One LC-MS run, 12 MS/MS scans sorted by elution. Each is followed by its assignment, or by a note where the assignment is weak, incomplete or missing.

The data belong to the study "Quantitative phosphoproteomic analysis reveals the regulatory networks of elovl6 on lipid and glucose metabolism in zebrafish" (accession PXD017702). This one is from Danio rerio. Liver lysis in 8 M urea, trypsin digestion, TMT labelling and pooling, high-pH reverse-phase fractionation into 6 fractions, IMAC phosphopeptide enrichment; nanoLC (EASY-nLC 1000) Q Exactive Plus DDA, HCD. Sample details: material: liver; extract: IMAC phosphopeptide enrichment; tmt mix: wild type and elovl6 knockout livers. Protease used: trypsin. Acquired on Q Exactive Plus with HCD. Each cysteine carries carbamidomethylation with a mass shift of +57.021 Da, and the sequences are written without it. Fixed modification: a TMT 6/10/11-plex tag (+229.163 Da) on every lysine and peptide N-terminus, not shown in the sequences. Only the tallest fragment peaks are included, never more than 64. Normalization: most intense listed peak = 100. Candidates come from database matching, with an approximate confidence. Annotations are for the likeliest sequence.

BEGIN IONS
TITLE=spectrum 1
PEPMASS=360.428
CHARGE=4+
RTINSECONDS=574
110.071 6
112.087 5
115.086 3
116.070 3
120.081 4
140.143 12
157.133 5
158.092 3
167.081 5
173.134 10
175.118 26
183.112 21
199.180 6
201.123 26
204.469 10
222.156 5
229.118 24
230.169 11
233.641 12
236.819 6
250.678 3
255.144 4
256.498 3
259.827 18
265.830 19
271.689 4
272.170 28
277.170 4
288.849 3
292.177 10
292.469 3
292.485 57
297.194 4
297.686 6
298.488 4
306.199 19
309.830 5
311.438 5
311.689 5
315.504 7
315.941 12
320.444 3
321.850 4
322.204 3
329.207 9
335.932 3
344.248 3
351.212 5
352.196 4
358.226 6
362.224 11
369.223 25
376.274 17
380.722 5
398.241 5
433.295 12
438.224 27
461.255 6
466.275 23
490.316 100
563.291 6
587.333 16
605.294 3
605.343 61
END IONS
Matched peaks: y1 at 175.118; y2 at 272.170; y3 at 369.223; y4 at 466.275; y4(2+) at 233.641; b2(2+) at 271.689; y1-NH3 at 158.092; y2-NH3 at 255.144; y3-H2O at 351.212; y3-NH3 at 352.196; b3-H3PO4(2+) at 306.199; b5-H3PO4(2+) at 438.224; precursor-H3PO4(4+) at 335.932; imm(R-NH3) at 112.087; tag ion at 230.169
Potential peptides:
#1 RRS[+79.9663]PS[+79.9663]PPPR (confident, 99%)

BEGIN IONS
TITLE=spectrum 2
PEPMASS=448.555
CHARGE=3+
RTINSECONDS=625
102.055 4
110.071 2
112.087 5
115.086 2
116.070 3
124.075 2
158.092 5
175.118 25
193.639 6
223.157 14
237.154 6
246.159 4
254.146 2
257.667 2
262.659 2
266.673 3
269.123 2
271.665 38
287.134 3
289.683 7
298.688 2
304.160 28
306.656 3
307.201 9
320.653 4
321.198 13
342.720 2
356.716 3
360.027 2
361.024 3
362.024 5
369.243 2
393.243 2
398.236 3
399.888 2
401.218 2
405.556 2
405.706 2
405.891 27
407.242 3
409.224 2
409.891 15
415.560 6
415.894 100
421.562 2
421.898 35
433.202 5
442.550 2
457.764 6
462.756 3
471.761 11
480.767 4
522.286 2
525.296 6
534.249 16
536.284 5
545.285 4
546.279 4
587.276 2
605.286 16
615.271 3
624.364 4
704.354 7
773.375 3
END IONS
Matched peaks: y1 at 175.118; y2 at 304.160; y3 at 433.202; y4 at 534.249; y5 at 605.286; y6 at 704.354; b1(2+) at 193.639; b2(2+) at 237.154; b3(2+) at 320.653; b5(2+) at 405.706; y1-NH3 at 158.092; y2-NH3 at 287.134; y5-H2O at 587.276; y7-H3PO4 at 773.375; b3-H3PO4(2+) at 271.665; b4-H3PO4(2+) at 321.198; b5-H3PO4(2+) at 356.716; b6-H3PO4(2+) at 407.242; b7-H3PO4(2+) at 471.761; b8-H3PO4(2+) at 536.284; precursor-H3PO4(3+) at 415.894; precursor-H2O(3+) at 442.550; imm(E) at 102.055; imm(R-NH3) at 112.087
Potential peptides:
#1 RSS[+79.9663]VATEER (confident, 98%)

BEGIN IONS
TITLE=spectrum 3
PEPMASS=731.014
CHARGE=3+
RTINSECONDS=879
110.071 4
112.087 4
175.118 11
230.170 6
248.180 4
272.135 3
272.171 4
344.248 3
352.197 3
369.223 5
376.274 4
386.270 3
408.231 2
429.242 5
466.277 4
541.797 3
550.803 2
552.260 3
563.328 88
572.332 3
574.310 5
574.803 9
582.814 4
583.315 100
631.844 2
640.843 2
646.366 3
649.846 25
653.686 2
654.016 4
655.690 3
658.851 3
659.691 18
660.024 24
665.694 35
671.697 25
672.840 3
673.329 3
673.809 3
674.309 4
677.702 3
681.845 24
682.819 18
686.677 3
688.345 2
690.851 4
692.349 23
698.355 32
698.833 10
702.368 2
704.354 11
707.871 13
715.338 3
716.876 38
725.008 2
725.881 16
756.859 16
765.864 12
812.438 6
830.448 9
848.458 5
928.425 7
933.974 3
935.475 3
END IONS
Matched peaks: y1 at 175.118; y2 at 272.171; y3 at 369.223; y4 at 466.277; y5 at 563.328; y8 at 928.425; b1 at 386.270; b3 at 572.332; b5(2+) at 429.242; b7(2+) at 541.797; y3-NH3 at 352.197; y6-H3PO4 at 646.366; y8-H3PO4 at 830.448; b8-H3PO4(2+) at 583.315; b9-H3PO4(2+) at 631.844; b10-H2O(2+) at 715.338; b11-H3PO4(2+) at 765.864; precursor-H3PO4(3+) at 698.355; precursor-H2O(3+) at 725.008; imm(R-NH3) at 112.087; tag ion at 230.170
Potential peptides:
#1 RGEERPQT[+79.9663]PST[+79.9663]PPPPR (likely, 80%)
#2 RGEERPQT[+79.9663]PS[+79.9663]TPPPPR (unlikely, 20%)
The site of the modification is ambiguous.

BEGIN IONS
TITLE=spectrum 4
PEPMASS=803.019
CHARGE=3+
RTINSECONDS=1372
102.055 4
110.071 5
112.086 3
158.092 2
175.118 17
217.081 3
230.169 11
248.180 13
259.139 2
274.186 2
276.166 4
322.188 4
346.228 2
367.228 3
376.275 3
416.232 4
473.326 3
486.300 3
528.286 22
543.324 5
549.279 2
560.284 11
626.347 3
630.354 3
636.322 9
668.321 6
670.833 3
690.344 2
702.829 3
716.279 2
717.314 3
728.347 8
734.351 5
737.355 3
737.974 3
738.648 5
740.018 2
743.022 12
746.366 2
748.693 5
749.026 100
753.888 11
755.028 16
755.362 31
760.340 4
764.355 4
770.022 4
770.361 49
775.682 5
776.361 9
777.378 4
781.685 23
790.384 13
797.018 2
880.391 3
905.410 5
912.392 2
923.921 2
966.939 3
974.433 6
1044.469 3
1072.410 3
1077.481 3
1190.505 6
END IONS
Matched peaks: y1 at 175.118; y2 at 276.166; y4 at 486.300; y5 at 543.324; y6 at 630.354; y7 at 790.384; y8 at 905.410; y9 at 1072.410; b8(2+) at 560.284; b10(2+) at 668.321; y1-NH3 at 158.092; y2-NH3 at 259.139; y9-H3PO4 at 974.433; y11-H3PO4 at 1190.505; y18-H3PO4(2+) at 966.939; b4-NH3 at 690.344; b11-H3PO4(2+) at 702.829; b12-H3PO4(2+) at 760.340; b15-H3PO4(2+) at 912.392; precursor-H3PO4(3+) at 770.361; precursor-CH4SO(3+) at 781.685; precursor-H2O(3+) at 797.018; imm(R-NH3) at 112.086; tag ion at 230.169
Potential peptides:
#1 M[+15.9949]SSRPSLDTDS[+79.9663]DCSGPITR (confident, 99%)

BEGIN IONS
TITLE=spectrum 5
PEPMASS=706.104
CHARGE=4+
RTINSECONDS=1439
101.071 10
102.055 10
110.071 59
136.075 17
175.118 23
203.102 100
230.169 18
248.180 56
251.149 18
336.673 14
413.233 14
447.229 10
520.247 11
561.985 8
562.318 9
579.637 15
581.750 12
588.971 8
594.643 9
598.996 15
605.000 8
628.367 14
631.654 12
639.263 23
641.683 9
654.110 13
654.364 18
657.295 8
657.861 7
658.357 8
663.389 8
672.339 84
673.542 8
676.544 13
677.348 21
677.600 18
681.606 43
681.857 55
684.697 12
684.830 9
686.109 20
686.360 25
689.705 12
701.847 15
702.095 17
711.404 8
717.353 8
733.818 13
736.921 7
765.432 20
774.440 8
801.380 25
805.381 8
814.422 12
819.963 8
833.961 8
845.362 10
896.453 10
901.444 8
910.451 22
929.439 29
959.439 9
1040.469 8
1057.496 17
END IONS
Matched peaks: y1 at 175.118; y4 at 447.229; y6 at 672.339; y6(2+) at 336.673; y7 at 801.380; y8 at 929.439; y9 at 1057.496; b10(2+) at 814.422; b11(3+) at 588.971; b12(3+) at 631.654; b14(3+) at 717.353; y9-NH3 at 1040.469; y9-H2O(2+) at 520.247; b2-H3PO4 at 413.233; b8-H3PO4(2+) at 663.389; b9-H3PO4(2+) at 736.921; b10-H3PO4(2+) at 765.432; b11-H3PO4(2+) at 833.961; precursor-H3PO4(4+) at 681.606; precursor-NH3(4+) at 701.847; imm(Q) at 101.071; imm(E) at 102.055; imm(H) at 110.071; tag ion at 230.169; precursor-H3PO4(4+) M+1 at 681.857; precursor-NH3(4+) M+1 at 702.095
Potential peptides:
#1 NS[+79.9663]GKHTFLFGHQQEPQSGQR (likely, 80%)
#2 NSGKHT[+79.9663]FLFGHQQEPQSGQR (unlikely, 20%)
The site of the modification is ambiguous.

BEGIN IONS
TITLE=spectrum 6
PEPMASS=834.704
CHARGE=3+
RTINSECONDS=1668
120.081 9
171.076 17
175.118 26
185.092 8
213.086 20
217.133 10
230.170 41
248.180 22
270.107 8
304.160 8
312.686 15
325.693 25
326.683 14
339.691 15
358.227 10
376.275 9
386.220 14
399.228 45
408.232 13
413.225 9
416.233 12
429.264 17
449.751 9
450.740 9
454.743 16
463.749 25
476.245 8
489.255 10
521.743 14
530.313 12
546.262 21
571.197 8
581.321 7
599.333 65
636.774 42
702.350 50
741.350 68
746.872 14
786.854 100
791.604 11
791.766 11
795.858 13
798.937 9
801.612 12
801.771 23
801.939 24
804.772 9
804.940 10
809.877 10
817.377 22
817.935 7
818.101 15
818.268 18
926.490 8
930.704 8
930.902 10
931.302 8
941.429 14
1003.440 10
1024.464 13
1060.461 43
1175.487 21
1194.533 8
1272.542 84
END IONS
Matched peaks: y1 at 175.118; y2 at 304.160; y4 at 546.262; y6 at 702.350; y7 at 817.377; y9 at 1003.440; y10 at 1060.461; y11 at 1175.487; y12 at 1272.542; y12(2+) at 636.774; b1 at 358.227; b2 at 429.264; b3 at 530.313; b6 at 941.429; b4-H3PO4 at 599.333; b7-H2O at 1024.464; internal PDG at 270.107; internal PDGGED at 571.197; imm(F) at 120.081; tag ion at 230.170
Potential peptides:
#1 QATS[+79.9663]PFTSTPDGGEDGVNQER (confident, 98%)

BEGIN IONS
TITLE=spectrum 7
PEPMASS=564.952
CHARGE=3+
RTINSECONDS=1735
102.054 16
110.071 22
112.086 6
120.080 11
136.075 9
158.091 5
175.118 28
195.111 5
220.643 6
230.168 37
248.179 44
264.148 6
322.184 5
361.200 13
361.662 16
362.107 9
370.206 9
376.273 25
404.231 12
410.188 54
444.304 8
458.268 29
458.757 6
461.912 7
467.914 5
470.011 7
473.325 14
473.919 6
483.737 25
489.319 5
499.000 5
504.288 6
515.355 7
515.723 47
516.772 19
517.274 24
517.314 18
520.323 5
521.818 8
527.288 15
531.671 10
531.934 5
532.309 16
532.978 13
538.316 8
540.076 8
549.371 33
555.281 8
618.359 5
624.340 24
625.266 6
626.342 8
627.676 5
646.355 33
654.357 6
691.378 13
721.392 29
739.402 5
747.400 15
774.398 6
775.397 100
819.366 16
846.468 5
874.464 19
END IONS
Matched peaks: y1 at 175.118; y4 at 458.268; y5 at 625.266; y6(2+) at 361.662; y7 at 819.366; y7(2+) at 410.188; b2 at 404.231; b3 at 517.314; b4 at 646.355; b5 at 775.397; b6 at 874.464; y1-NH3 at 158.091; y5-H3PO4 at 527.288; y5-H3PO4(2+) at 264.148; y6-H3PO4 at 624.340; y7-H3PO4 at 721.392; y7-H3PO4(2+) at 361.200; a3 at 489.319; a4 at 618.359; a5 at 747.400; a6 at 846.468; internal PP at 195.111; internal PPS[+79.9663] at 362.107; imm(E) at 102.054; imm(R-NH3) at 112.086; tag ion at 230.168
Potential peptides:
#1 SSIEEVPPS[+79.9663]PVSR (confident, 98%)

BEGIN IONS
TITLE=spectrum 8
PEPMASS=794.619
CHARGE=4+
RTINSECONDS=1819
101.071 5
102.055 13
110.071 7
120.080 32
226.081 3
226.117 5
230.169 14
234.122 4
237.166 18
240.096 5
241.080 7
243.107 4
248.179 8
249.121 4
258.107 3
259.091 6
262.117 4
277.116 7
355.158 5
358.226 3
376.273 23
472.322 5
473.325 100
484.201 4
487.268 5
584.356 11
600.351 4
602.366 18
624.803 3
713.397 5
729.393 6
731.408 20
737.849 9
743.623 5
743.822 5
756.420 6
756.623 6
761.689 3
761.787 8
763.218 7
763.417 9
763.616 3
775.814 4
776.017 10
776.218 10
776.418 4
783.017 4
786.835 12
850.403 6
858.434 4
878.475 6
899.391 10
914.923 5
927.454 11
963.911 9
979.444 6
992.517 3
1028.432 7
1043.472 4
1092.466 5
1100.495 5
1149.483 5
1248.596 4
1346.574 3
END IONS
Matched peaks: y1 at 376.273; y2 at 473.325; y2(2+) at 237.166; y3 at 602.366; y4 at 731.408; y5 at 878.475; y6 at 992.517; b1 at 358.226; b2 at 487.268; b3 at 600.351; b4 at 729.393; b5 at 858.434; b9 at 1346.574; b11(2+) at 786.835; b13(2+) at 899.391; b14(2+) at 963.911; b15(2+) at 1028.432; b16(2+) at 1092.466; b17(2+) at 1149.483; y3-H2O at 584.356; y4-H2O at 713.397; b6-H3PO4 at 927.454; b9-H3PO4 at 1248.596; b9-H3PO4(2+) at 624.803; b11-H3PO4(2+) at 737.849; b13-H3PO4(2+) at 850.403; b14-H3PO4(2+) at 914.923; b15-H3PO4(2+) at 979.444; b16-H3PO4(2+) at 1043.472; b17-H3PO4(2+) at 1100.495; internal PQ at 226.117; internal NF-CO at 234.122; internal QE-H2O at 240.096; internal EE-H2O at 241.080; internal QN at 243.107; internal FE-CO at 249.121; internal QE at 258.107; internal EE at 259.091; internal NF at 262.117; internal FE at 277.116; internal EPQ at 355.158; internal EPQE at 484.201; imm(Q) at 101.071; imm(E) at 102.055; imm(H) at 110.071; imm(F) at 120.080; tag ion at 230.169
Potential peptides:
#1 QELEES[+79.9663]PSHPEPQEEQNFEEPK (probable, 95%)

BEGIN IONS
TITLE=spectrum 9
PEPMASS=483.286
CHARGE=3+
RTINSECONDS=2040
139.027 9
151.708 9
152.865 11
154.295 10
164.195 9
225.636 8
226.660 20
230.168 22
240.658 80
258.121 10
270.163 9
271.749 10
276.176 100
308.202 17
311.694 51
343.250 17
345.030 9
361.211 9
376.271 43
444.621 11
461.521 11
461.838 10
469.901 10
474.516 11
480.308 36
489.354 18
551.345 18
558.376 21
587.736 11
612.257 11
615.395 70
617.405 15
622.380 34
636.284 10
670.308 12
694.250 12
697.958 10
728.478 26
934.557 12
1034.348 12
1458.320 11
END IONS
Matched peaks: y1 at 376.271; y2 at 489.354; b1 at 343.250; b2 at 480.308; b2(2+) at 240.658; b3 at 551.345; b3(2+) at 276.176; b4 at 622.380; b4(2+) at 311.694; y3-H3PO4 at 558.376; y4-H3PO4 at 615.395; y4-H3PO4(2+) at 308.202; y5-H3PO4 at 728.478; tag ion at 230.168
Potential peptides:
#1 IHAALGS[+79.9663]LK (confident, 99%)

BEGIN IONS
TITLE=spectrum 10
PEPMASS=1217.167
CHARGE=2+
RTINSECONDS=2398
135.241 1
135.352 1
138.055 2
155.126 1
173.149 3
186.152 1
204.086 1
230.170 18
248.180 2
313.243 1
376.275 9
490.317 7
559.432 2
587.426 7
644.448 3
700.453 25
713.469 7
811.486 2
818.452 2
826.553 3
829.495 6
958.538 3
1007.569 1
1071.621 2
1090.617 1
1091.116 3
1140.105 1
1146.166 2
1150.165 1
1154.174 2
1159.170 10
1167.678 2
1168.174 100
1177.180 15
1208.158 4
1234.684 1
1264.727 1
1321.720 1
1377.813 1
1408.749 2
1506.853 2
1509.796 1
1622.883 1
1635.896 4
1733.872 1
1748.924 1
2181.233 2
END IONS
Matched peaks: y1 at 376.275; y2 at 490.317; y4 at 700.453; y5 at 829.495; y6 at 958.538; y7 at 1071.621; y8 at 1234.684; y9 at 1321.720; y10 at 1408.749; y11 at 1509.796; y12 at 1622.883; b1 at 587.426; b2 at 644.448; b11 at 1733.872; y5-H2O at 811.486; y14-H3PO4 at 1748.924; b3-H3PO4 at 713.469; b4-H3PO4 at 826.553; b5-H2O at 1007.569; b8-H3PO4 at 1264.727; b9-H3PO4 at 1377.813; b10-H3PO4 at 1506.853; b11-H3PO4 at 1635.896; b11-H3PO4(2+) at 818.452; a1 at 559.432; precursor-H3PO4(2+) at 1168.174; precursor-H2O(2+) at 1208.158; tag ion at 230.170
Potential peptides:
#1 KGS[+79.9663]LTSSYLEEPLNK (confident, 99%)

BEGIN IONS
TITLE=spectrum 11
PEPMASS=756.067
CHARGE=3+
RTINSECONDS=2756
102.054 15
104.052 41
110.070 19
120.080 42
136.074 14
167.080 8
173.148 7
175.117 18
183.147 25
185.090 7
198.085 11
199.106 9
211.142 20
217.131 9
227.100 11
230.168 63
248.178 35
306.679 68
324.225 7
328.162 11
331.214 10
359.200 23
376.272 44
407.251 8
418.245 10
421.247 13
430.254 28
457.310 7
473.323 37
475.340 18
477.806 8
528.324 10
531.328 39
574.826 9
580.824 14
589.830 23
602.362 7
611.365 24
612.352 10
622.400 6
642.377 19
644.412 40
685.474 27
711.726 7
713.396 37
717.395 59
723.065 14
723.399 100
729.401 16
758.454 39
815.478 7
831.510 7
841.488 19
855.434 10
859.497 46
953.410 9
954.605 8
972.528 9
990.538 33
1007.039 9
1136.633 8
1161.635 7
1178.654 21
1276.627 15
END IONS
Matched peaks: y1 at 175.117; y3 at 359.200; y5 at 612.352; y5(2+) at 306.679; y8 at 953.410; y11 at 1276.627; b1 at 331.214; b2 at 418.245; b3 at 531.328; b4 at 644.412; b5 at 758.454; b6 at 859.497; b7 at 990.538; y8-H3PO4 at 855.434; y11-H3PO4 at 1178.654; y11-H3PO4(2+) at 589.830; b6-H2O at 841.488; b7-H2O at 972.528; a6 at 831.510; precursor-H3PO4(3+) at 723.399; internal PS-H2O at 167.080; internal PL-CO at 183.147; internal PS at 185.090; internal PL at 211.142; internal PLL at 324.225; imm(M) at 104.052; tag ion at 230.168
Potential peptides:
#1 TSLLNTMPLLSSS[+79.9663]PRPSR (probable, 90%)

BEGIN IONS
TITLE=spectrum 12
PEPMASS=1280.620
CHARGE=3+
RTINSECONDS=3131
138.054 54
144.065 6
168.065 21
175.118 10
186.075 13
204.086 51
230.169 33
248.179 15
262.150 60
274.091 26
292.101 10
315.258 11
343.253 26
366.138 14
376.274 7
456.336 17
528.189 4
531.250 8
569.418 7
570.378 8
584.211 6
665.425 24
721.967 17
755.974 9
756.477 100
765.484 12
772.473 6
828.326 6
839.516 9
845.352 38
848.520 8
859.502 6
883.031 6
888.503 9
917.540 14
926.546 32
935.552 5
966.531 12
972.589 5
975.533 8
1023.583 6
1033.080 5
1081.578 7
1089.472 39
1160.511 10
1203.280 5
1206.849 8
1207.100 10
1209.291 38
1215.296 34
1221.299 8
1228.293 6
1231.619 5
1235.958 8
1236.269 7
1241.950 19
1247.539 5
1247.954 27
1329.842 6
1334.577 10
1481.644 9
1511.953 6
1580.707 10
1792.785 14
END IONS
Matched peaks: y1 at 175.118; y2 at 262.150; y5 at 531.250; y8 at 845.352; y10 at 1089.472; y11 at 1160.511; y12 at 1247.539; y13 at 1334.577; y14 at 1481.644; y15 at 1580.707; y17 at 1792.785; b1 at 343.253; b2 at 456.336; b3 at 570.378; b5 at 772.473; b6 at 859.502; b7 at 972.589; b8 at 1329.842; b8(2+) at 665.425; b9(2+) at 721.967; y7-NH3(2+) at 366.138; y8-NH3 at 828.326; b10-H3PO4 at 1511.953; b10-H3PO4(2+) at 756.477; b12-H3PO4(2+) at 848.520; b12-H2O(2+) at 888.503; b14-H3PO4(2+) at 975.533; b16-H3PO4(2+) at 1081.578; a1 at 315.258; precursor-H3PO4(3+) at 1247.954; internal PGCGPD at 584.211; tag ion at 230.169
Potential peptides:
#1 LLNTTSLKLS[+79.9663]PSSS[+79.9663]PDVFSSAPFPGCGPDSR (likely, 65%)
#2 LLNTTSLKLS[+79.9663]PS[+79.9663]SSPDVFSSAPFPGCGPDSR (unlikely, 15%)
#3 LLNTTSLKLS[+79.9663]PSS[+79.9663]SPDVFSSAPFPGCGPDSR (unlikely, 10%)
#4 LLNTTSLKLSPS[+79.9663]SS[+79.9663]PDVFSSAPFPGCGPDSR (unlikely, 5%)
The site of the modification is ambiguous.